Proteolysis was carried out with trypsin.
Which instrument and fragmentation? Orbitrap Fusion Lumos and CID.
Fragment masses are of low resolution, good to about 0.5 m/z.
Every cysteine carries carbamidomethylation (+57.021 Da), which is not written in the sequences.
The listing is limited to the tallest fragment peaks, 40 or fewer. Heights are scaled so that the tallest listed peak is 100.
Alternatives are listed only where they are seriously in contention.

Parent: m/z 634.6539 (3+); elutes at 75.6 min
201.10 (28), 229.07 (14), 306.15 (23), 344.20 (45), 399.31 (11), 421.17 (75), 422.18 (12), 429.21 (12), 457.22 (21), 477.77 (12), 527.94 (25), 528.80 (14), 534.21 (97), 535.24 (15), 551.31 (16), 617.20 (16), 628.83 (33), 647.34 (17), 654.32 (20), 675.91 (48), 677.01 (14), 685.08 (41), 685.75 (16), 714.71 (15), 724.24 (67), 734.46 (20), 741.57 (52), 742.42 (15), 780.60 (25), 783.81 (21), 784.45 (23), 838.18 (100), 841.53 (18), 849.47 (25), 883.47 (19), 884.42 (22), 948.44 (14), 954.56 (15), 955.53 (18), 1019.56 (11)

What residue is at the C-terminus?
Arginine, R.

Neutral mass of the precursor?
The calculation (m/z − 1.00728) × 3 returns 1900.940 Da.

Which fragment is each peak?
m/z 306.15: y2
m/z 421.17: y3
m/z 534.21: y4
m/z 647.34: y5
m/z 734.46: y6
m/z 849.47: y7
m/z 948.44: y8
m/z 1019.56: y9
m/z 784.45: b9
m/z 883.47: b10
m/z 954.56: b11
m/z 477.77: b11++
m/z 685.08: b15++
m/z 741.57: b16++
m/z 675.91: b15-H2O++
m/z 422.18: y3 13C
m/z 535.24: y4 13C

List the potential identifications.
VPGDVGMAGVAVDSILDMR (99%)

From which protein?
methylmalonyl-CoA mutase (H641_07687, U1GFN7), residues 132 to 150.

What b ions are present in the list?
b9, b10, b11, b15 and b16.

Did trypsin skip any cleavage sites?
No missed cleavages.